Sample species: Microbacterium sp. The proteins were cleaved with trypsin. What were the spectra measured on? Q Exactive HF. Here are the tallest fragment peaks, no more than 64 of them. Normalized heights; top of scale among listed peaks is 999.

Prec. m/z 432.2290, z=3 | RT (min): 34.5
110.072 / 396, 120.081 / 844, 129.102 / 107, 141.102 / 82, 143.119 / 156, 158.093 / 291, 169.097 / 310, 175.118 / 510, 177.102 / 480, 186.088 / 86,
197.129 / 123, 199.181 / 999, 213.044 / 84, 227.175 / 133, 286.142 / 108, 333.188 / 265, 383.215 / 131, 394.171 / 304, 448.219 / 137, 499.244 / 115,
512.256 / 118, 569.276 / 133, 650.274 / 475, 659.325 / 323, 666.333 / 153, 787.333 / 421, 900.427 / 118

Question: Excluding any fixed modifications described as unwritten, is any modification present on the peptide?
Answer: No, none.

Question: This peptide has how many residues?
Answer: 12 residues long.

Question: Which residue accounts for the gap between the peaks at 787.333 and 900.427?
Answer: Gap: 113.094 | Match: leucine or isoleucine (L/I) | Residue mass: 113.084

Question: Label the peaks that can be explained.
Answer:
y1 175.118
y3 333.188
y4 448.219
y6 650.274
y7 787.333
y7²⁺ 394.171
y8 900.427
y9²⁺ 499.244
b2 227.175
y1-NH3 158.093
a2 199.181
internal AP-CO 141.102
internal AP 169.097
Imm-H 110.072

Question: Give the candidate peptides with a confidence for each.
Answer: LIAPLHSDDSAR
Confidence: high

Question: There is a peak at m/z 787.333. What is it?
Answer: m/z 787.333, ion y7, the last 7 residues (HSDDSAR), charge 1+.